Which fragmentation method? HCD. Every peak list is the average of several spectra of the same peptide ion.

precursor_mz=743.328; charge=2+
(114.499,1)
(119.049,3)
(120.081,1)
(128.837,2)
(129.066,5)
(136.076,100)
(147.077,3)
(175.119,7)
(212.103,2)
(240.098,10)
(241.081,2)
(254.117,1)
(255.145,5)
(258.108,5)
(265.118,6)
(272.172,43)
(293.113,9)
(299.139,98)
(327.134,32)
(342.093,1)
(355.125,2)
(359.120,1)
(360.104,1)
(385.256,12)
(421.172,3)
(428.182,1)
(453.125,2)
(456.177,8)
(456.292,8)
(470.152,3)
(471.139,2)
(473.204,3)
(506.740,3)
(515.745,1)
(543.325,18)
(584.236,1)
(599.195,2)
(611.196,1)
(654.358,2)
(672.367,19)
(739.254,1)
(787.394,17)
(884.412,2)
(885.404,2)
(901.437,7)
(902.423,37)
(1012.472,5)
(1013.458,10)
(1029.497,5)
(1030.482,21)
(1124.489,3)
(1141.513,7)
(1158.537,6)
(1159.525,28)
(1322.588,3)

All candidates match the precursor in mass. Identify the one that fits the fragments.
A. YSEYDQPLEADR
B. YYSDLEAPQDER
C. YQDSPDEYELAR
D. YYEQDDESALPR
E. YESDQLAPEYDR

D. Counting the matched b and y ions gives 2 for A, 4 for B, 2 for C, 15 for D and 3 for E.

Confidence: 0.99
Fragment annotation:
136.076	Imm-Y
175.119	y1
240.098	internal EQ-H2O
255.145	y2-NH3
258.108	internal EQ
265.118	internal YE-CO
272.172	y2
293.113	internal YE
299.139	a2
327.134	b2
342.093	internal DDE-H2O
359.120	internal QDD
360.104	internal DDE
385.256	y3
421.172	internal YEQ
428.182	a3
456.177	b3
456.292	y4
506.740	y9-H2O^2
515.745	y9^2
543.325	y5
584.236	b4
654.358	y6-H2O
672.367	y6
787.394	y7
884.412	y8-H2O
885.404	y8-H2O 13C
902.423	y8
1012.472	y9-H2O
1013.458	y9-NH3
1030.482	y9
1141.513	y10-H2O
1159.525	y10
1322.588	y11